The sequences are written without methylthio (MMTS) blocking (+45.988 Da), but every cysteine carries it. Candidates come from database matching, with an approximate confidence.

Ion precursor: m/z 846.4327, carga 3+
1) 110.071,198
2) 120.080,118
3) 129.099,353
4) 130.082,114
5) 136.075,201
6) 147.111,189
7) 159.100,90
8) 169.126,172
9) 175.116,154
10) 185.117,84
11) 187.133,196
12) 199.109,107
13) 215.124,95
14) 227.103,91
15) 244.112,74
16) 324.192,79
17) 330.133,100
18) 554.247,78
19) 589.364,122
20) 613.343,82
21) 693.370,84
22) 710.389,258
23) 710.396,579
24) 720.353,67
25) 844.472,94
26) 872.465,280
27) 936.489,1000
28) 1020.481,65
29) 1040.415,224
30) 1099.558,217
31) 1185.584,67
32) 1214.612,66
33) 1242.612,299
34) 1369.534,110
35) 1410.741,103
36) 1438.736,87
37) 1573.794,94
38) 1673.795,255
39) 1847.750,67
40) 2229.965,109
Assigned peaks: 613.34 -> y5, 710.40 -> y6, 936.49 -> y8, 1099.56 -> y9, 872.47 -> b7, 1185.58 -> b10, 1242.61 -> b11, 1438.74 -> b13, 693.37 -> y6-NH3, 844.47 -> a7, 1214.61 -> a11, 1410.74 -> a13, 199.11 -> internal PE-CO, 227.10 -> internal PE, 136.08 -> imm(Y)
Candidate: VQDRPIYPESGPVYPEPPQNVR (highly likely)
Modified residues: none; Formula: C114H173N31O35; Monoisotopic mass: 2536.2710 Da; Mass error: +2.1 ppm; Matched intensity: 49%; Protein match: Acrosin-binding protein (EOD39_9631, A0A662YW49); Position in protein: 371-392

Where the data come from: The sample derives from Acipenser baerii. Seminal plasma by double centrifugation, 3 kDa concentration; TCEP reduction, MMTS alkylation, trypsin digestion, HLB desalting; Evosep One with C18 column, Orbitrap Exploris 480 DDA HCD, four MS1 ranges (350-600, 600-800, 800-1400, 350-1400 m/z). Digestion enzyme: trypsin. Which instrument? Orbitrap Exploris 480.